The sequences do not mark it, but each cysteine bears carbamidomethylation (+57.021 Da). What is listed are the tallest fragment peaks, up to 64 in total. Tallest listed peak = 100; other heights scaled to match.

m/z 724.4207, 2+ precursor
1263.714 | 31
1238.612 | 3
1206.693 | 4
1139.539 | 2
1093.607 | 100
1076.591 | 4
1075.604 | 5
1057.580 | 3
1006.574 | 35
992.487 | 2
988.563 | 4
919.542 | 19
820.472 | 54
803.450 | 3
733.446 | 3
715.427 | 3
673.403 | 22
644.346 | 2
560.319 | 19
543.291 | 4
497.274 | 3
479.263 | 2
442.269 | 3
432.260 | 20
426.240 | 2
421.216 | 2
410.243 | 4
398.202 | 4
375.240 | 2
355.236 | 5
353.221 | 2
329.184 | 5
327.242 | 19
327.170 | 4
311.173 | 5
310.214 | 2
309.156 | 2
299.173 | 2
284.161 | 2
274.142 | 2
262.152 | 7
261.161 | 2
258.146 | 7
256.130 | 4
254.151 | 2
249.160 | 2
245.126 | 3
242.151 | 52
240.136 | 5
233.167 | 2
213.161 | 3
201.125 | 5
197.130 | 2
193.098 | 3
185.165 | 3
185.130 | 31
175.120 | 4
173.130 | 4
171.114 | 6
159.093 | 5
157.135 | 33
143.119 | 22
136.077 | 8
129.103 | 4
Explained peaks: y2 (262.152), y3 (375.240), y4 (432.260), y5 (560.319), y6 (673.403), y7 (820.472), y8 (919.542), y9 (1006.574), y10 (1093.607), y11 (1206.693), y12 (1263.714), b2 (185.130), b3 (242.151), b4 (355.236), b5 (442.269), y2-NH3 (245.126), y5-NH3 (543.291), y7-NH3 (803.450), y9-H2O (988.563), y10-H2O (1075.604), a2 (157.135), a4 (327.242), internal LG-CO (143.119), internal LG (171.114), internal IS-CO (173.130), internal IS (201.125), internal FL-CO (233.167), internal GIS-H2O (240.136), internal SSV-H2O (256.130), internal GIS (258.146), internal FL (261.161), internal SSV (274.142), internal LQG (299.173)
Best hit: ALGISSVFLQGLRS (99%)
Mods: none; Formula: C65H110N18O19; Mass error: +5.1 ppm; Share of listed intensity explained: 85%; Backbone bonds with an ion: 11 of 13; Source protein: Phakinin (BFSP2, Q13515); Residues: 77-90; Neutral mass: 1446.827 Da; Specificity: one end was not made by the enzyme

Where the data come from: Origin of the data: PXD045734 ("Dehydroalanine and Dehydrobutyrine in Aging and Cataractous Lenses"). This sample is of Homo sapiens origin. Sample conditions: material: lens fiber cells; extract: urea-insoluble fraction. Proteins were proteolysed with trypsin. Peptides were fragmented with HCD and the spectra were recorded on Q Exactive.